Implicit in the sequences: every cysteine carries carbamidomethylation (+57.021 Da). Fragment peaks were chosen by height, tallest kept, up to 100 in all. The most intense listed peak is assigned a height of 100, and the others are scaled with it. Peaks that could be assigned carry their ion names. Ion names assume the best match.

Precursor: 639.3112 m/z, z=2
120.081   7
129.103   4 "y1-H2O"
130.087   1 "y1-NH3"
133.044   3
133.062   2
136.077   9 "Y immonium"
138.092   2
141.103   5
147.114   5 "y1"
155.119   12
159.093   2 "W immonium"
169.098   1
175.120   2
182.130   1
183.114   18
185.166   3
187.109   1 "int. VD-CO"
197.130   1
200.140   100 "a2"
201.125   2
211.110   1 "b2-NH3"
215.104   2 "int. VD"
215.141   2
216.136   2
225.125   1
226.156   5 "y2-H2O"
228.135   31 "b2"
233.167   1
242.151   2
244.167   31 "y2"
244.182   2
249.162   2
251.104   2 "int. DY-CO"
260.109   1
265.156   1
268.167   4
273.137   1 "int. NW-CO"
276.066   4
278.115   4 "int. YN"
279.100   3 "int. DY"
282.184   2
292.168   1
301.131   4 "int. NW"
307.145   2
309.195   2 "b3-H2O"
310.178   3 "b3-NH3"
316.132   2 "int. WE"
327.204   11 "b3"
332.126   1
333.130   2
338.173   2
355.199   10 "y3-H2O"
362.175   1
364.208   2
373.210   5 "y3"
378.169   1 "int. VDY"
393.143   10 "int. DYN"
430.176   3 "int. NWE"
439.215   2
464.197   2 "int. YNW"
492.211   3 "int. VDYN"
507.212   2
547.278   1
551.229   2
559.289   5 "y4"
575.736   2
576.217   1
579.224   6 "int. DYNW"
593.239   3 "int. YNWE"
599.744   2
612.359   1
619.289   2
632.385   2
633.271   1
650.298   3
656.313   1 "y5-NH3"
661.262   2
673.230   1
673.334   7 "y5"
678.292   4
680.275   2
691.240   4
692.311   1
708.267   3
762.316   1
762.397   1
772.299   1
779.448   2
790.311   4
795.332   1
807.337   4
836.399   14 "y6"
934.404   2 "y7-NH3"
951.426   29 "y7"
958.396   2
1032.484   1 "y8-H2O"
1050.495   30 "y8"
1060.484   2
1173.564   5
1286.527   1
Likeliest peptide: NLVDYNWEPK (99%)
Modifications: none
Molecular formula: C59H84N14O18
Monoisotopic mass: 1276.6088 Da
Error: -0.7 ppm
Cleavages seen: 8 of 9
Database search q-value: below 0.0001
Taxon: Trichoplusia ni
Neutral mass: 1276.608 Da

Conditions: Organism(s): Trichoplusia ni. Digestion enzyme: trypsin. Mass spectrometer: Orbitrap Exploris 480. Fragmentation method: HCD.